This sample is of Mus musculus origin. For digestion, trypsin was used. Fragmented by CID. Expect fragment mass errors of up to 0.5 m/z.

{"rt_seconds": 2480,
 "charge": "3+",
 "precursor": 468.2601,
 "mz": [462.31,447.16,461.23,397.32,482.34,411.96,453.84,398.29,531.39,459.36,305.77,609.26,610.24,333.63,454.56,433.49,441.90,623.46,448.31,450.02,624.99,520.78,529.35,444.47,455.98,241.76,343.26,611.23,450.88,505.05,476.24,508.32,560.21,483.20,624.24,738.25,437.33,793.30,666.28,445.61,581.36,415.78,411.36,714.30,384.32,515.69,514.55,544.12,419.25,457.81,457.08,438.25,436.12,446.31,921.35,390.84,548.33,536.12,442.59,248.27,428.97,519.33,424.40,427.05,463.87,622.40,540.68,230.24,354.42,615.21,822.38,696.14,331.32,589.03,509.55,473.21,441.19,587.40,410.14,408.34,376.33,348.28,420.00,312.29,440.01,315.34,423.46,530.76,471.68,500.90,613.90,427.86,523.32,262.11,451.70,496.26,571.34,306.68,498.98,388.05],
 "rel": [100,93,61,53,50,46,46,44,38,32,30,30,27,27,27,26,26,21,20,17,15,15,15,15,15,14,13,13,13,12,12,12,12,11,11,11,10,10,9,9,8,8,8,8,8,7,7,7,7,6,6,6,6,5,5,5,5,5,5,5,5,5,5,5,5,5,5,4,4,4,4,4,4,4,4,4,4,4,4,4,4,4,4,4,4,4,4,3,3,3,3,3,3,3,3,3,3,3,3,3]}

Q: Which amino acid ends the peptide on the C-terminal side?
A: R = arginine.

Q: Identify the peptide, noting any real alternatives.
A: {"(+229.16)-HGADPDVPPLR": "high"}

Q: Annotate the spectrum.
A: 462.31 is parent-H2O+++, 461.23 is b_7++, 397.32 is y_7++, 482.34 is y_4, 411.96 is b_6++, 305.77 is b_4++, 241.76 is y_4++, 483.20 is y_4 isotope, 793.30 is y_7, 581.36 is y_5, 822.38 is b_6

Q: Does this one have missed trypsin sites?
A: None.